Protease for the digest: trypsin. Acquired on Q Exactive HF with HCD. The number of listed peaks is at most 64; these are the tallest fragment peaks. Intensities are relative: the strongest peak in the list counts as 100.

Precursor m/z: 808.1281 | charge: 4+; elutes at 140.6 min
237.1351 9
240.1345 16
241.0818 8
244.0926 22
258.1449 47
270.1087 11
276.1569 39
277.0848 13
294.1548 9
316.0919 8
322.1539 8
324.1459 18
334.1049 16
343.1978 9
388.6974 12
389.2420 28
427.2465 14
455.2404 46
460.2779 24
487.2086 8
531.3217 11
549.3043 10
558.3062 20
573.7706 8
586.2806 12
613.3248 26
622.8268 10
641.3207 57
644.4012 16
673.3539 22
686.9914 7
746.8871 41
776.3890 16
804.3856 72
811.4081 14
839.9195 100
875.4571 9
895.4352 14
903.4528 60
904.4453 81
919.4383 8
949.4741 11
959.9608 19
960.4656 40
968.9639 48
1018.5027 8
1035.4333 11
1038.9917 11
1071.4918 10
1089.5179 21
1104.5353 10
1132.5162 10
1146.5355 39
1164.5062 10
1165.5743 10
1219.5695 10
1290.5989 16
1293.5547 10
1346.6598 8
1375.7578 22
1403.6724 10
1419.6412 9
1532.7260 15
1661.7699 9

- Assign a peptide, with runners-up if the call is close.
  AFVHWYVGEGM[Oxidation]EEGEFTEAREDLAALEK
Match probability: 99%

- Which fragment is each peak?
  int VH at 237.14 | int GEG at 244.09 | y2-H2O at 258.14 | y2 at 276.16 | int M[Oxidation]E at 277.08 | int HW at 324.15 | int EGM[Oxidation] at 334.10 | y3 at 389.24 | a4 at 427.25 | b4 at 455.24 | y4 at 460.28 | int HWY at 487.21 | y5 at 531.32 | y10-H2O(2+) at 549.30 | y10(2+) at 558.31 | b10(2+) at 573.77 | int VHWY at 586.28 | a5 at 613.32 | y11(2+) at 622.83 | b5 at 641.32 | y6 at 644.40 | y12(2+) at 673.35 | y13(2+) at 746.89 | a6 at 776.39 | b6 at 804.39 | y14(2+) at 811.41 | y15(2+) at 839.92 | a7 at 875.46 | y16-H2O(2+) at 895.44 | b7 at 903.45 | y16(2+) at 904.45 | y17-H2O(2+) at 959.96 | b8 at 960.47 | y17(2+) at 968.96 | b9 at 1089.52 | b10 at 1146.54